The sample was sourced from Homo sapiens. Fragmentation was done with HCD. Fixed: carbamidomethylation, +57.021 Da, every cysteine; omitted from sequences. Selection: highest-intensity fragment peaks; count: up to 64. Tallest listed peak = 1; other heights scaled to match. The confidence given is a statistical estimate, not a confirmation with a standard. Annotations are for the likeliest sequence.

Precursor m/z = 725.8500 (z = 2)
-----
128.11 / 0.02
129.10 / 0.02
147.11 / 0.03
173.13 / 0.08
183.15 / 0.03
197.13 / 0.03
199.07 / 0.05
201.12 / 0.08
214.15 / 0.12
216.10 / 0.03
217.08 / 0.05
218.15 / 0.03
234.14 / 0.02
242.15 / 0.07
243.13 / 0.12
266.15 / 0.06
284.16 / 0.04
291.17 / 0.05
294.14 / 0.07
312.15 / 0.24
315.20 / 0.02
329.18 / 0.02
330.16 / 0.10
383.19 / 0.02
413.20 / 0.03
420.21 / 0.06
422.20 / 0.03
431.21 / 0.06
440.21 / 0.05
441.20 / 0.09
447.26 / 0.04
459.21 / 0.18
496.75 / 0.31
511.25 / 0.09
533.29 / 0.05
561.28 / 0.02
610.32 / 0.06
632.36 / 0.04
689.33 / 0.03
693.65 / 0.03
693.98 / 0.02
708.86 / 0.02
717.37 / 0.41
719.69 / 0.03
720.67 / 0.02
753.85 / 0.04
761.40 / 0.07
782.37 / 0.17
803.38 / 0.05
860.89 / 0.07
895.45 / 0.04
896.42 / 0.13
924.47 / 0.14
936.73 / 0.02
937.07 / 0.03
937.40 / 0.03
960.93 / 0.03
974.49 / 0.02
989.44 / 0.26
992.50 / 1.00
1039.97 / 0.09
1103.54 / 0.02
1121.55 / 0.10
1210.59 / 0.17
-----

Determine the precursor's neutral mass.
The neutral mass is 1449.685 Da, from (m/z − 1.00728) × 2.

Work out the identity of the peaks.
y1 +K at 147.11; y2 +S at 234.14; y3 +G at 291.17; y5 +GV at 447.26; y6 +Y at 610.32; y8 +GD at 782.37; y9 +L at 895.45; y10 +P at 992.50; y10 2+ at 496.75; y11 +Q(deam) at 1121.55; y11 2+ at 561.28; b2 +ES at 217.08; b3 +L at 330.16; b4 +Q(deam) at 459.21; y1-H2O at 129.10; y10-H2O at 974.49; b2-H2O at 199.07; b3-H2O at 312.15; b4-H2O at 441.20; a4 at 431.21; internal SL-CO at 173.13; internal SL at 201.12; internal LQ(deam) at 243.13; internal PLGD at 383.19

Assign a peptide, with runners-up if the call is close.
ESLQ(deam)PLGDYGVGSK (prob. 0.90)

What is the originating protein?
C-Jun-amino-terminal kinase-interacting protein 3 (MAPK8IP3, Q9UPT6), residues 290 to 303.

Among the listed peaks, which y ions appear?
y1, y2, y3, y5, y6, y8, y9, y10 and y11.